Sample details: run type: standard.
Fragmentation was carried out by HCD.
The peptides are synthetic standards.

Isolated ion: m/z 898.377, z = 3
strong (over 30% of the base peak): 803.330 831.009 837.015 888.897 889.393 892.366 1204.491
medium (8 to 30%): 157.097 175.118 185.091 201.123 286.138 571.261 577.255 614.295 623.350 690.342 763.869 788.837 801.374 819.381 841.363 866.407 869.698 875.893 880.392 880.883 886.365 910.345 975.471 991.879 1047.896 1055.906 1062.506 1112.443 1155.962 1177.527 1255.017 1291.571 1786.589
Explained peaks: 175.118 y1 +R, 571.261 y9++, 910.345 y14++, 991.879 y15++ +Y, 1055.906 y16++ +Q, 1112.443 y17++ +L, 1155.962 y18++ +S, 1204.491 y19++ +P, 803.330 y19+++, 1255.017 y20++ +T, 837.015 y20+++, 185.091 b2 +SP, 286.138 b3 +T, 157.097 a2, 892.366 p-H2O+++
Proposed peptides:
1. SPTPSLQYC[Carbamidomethyl]ENC[Carbamidomethyl]DTHFQDSNHR | 90%
Modified residues: carbamidomethylation on C9 and carbamidomethylation on C12; Calculated mass: 2692.1031 Da; Backbone bonds with an ion: 9 of 21